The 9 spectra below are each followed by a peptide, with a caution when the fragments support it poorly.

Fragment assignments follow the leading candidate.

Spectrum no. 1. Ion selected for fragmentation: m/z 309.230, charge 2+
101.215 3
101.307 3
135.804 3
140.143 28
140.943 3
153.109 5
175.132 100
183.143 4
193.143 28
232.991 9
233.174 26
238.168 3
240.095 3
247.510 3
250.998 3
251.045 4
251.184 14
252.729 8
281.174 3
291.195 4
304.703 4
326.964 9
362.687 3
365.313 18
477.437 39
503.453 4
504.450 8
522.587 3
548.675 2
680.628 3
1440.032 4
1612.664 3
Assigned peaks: none
Suggested sequence: unassigned

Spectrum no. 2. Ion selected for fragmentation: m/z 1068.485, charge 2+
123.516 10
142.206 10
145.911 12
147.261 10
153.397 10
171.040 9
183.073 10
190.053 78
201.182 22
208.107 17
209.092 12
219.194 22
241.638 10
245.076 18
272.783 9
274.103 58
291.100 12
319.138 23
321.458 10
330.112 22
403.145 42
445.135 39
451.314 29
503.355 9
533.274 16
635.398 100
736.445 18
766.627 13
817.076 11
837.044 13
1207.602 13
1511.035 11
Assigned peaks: 190.053: b1 | 245.076: int(DE) | 274.103: int(TGD) | 291.100: b2 | 330.112: b3-H2O | 403.145: int(TGDE) | 445.135: b4-H2O | 451.314: y1 | 635.398: y3 | 736.445: y4
Suggested sequence: (+42.01)-M(+15.99)TGDEASSPTLT(+79.97)ATPSK(+304.21)
Estimated probability: 25%
Alternative assignments: (+42.01)-M(+15.99)TGDEASS(+79.97)PTLTATPSK(+304.21), probability 20%; (+42.01)-M(+15.99)T(+79.97)GDEASSPTLTATPSK(+304.21), probability 5%; (+42.01)-M(+15.99)TGDEAS(+79.97)SPTLTATPSK(+304.21), probability 5%; something unlisted, probability 45%

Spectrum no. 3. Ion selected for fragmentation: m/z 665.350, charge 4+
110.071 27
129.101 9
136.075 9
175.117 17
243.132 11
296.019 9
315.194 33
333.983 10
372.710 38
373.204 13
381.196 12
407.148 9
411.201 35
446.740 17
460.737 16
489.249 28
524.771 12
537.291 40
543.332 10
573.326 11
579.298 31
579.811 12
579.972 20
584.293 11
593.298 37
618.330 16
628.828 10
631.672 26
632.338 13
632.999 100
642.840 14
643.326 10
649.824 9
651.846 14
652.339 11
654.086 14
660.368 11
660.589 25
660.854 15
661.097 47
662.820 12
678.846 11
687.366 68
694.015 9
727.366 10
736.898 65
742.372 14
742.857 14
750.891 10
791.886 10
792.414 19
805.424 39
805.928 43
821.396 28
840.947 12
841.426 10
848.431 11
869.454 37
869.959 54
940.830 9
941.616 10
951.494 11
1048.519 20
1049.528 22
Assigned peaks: none
Suggested sequence: not identified

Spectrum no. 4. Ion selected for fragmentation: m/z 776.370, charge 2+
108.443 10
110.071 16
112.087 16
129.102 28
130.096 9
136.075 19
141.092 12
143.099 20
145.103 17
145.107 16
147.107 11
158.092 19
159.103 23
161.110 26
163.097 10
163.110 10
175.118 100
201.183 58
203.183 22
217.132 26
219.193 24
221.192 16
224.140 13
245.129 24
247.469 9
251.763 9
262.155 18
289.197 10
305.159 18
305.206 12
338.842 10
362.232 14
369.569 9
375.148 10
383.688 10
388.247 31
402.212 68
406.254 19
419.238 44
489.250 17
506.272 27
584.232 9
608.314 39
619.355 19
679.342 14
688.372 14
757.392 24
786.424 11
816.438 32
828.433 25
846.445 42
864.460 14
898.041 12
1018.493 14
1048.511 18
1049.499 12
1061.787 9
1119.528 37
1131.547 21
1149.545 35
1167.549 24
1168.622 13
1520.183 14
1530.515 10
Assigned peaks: 112.087: imm R-NH3 | 158.092: y1-NH3 | 175.118: y1 | 305.159: y2-NH3 | 402.212: y3-NH3 | 406.254: b1 | 419.238: y3 | 489.250: y4-NH3 | 506.272: y4 | 608.314: b3 | 619.355: y5 | 679.342: b4 | 688.372: y6-H3PO4 | 846.445: y8-H3PO4 | 1048.511: y10-H3PO4
Suggested sequence: (+304.21)-TSDASS(+79.97)LSPFR
Estimated probability: 85%
Alternative assignments: (+304.21)-TSDAS(+79.97)SLSPFR, probability 5%
Bond coverage: 7 of 10

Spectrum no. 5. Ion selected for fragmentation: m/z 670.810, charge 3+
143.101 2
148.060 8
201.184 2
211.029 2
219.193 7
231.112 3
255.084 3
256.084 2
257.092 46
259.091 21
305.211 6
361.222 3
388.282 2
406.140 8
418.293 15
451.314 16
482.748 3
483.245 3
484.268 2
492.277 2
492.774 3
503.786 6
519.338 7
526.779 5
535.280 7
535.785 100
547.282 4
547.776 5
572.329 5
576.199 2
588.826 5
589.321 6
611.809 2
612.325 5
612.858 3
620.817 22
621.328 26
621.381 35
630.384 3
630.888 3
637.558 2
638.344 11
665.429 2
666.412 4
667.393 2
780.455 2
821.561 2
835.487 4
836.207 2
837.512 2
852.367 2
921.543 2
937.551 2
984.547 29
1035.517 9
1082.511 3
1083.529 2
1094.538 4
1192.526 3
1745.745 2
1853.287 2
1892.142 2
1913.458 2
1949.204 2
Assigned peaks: none
Suggested sequence: unassigned

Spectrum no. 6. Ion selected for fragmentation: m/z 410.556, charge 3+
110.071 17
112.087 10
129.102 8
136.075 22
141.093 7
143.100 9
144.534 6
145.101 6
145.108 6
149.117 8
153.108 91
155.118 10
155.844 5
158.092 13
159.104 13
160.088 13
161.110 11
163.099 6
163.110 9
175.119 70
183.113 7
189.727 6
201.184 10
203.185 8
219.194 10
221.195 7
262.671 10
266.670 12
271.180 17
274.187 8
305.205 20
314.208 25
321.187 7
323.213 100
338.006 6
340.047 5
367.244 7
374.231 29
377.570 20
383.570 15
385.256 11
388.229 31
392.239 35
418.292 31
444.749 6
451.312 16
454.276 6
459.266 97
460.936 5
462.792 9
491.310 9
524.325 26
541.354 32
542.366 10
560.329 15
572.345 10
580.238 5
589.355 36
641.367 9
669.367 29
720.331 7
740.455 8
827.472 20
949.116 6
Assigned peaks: 112.087: imm R-NH3 | 158.092: y1-NH3 | 175.119: y1 | 274.187: y2 | 321.187: y6-H3PO4++ | 388.229: y3 | 392.239: b1 | 459.266: y4 | 491.310: b2 | 560.329: b3-H3PO4 | 572.345: y5 | 641.367: y6-H3PO4
Suggested sequence: (+304.21)-SVS(+79.97)LANVR
Estimated probability: 98%
Alternative assignments: n/a
Bond coverage: 7 of 7

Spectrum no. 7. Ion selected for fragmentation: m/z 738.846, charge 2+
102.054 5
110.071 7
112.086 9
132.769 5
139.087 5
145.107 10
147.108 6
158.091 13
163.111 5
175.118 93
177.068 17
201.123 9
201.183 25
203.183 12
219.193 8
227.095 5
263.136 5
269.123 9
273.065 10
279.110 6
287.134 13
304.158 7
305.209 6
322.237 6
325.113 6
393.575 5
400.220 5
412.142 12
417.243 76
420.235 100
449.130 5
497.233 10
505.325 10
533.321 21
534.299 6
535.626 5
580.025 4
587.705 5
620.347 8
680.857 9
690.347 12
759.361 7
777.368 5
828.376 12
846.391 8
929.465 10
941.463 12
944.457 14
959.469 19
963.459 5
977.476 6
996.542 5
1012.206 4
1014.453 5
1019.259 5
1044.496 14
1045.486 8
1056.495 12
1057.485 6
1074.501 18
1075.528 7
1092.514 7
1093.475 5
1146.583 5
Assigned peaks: 102.054: imm E | 112.086: imm R-NH3 | 158.091: y1-NH3 | 175.118: y1 | 201.123: int(LS) | 287.134: y2-NH3 | 304.158: y2 | 305.209: whole tag | 400.220: y3-NH3 | 417.243: y3 | 420.235: b1 | 505.325: a2 | 533.321: b2 | 620.347: b3 | 690.347: y6 | 759.361: y7-H3PO4 | 846.391: y8-H3PO4 | 959.469: y9-H3PO4
Suggested sequence: (+304.21)-DLSS(+79.97)SADLER
Estimated probability: 75%
Alternative assignments: (+304.21)-DLS(+79.97)SSADLER, probability 15%; (+304.21)-DLSSS(+79.97)ADLER, probability 10%

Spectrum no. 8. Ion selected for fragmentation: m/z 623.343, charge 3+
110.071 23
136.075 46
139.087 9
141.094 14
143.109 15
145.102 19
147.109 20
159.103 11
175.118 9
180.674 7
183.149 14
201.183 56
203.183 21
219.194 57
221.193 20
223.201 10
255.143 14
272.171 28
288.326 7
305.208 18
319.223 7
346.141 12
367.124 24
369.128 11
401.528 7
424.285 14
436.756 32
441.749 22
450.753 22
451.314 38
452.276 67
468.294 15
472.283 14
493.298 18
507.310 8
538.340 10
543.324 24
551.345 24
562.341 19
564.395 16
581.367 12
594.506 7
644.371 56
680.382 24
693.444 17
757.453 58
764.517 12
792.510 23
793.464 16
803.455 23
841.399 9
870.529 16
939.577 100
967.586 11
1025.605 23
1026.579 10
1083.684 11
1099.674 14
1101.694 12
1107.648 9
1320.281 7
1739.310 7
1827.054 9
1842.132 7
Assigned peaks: 175.118: y1 | 255.143: y2-NH3 | 272.171: y2 | 450.753: b6-H3PO4++ | 472.283: y4 | 543.324: y5 | 562.341: b2 | 644.371: y6 | 757.453: y7 | 803.455: b5-H3PO4 | 870.529: y8 | 967.586: y9 | 1107.648: y11-H3PO4
Suggested sequence: (+42.01)-SK(+304.21)TAS(+79.97)PILTASLPR
Estimated probability: 90%
Alternative assignments: (+42.01)-SK(+304.21)T(+79.97)ASPILTASLPR, probability 10%
Bond coverage: 9 of 13

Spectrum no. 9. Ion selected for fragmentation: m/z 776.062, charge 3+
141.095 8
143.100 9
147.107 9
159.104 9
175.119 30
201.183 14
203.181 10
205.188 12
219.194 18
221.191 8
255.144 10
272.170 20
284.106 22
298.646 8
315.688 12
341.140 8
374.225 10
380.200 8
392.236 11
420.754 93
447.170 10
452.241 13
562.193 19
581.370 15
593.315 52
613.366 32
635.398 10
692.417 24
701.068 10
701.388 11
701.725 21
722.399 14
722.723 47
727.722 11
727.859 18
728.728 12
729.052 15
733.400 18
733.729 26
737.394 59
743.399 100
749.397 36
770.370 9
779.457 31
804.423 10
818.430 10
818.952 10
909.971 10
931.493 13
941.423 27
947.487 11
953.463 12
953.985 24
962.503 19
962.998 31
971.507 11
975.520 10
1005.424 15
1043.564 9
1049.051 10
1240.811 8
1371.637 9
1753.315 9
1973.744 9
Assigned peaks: 175.119: y1 | 255.144: y2-NH3 | 272.170: y2 | 315.688: y5++ | 420.754: y7++ | 593.315: b3 | 743.399: precursor-H3PO4+++ | 804.423: b5 | 818.430: y15-H3PO4++
Suggested sequence: (+304.21)-SSNPNEATLST(+79.97)PLRTTPR
Estimated probability: 60%
Alternative assignments: (+304.21)-SSNPNEATLS(+79.97)TPLRTTPR, probability 20%; (+304.21)-SSNPNEAT(+79.97)LSTPLRTTPR, probability 10%; something unlisted, probability 10%

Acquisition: This one is from Phaeodactylum tricornutum. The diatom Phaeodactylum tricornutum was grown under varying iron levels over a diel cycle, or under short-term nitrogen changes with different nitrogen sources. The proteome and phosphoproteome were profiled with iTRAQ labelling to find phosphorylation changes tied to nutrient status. Protease: trypsin. Instrument: LTQ Orbitrap Velos.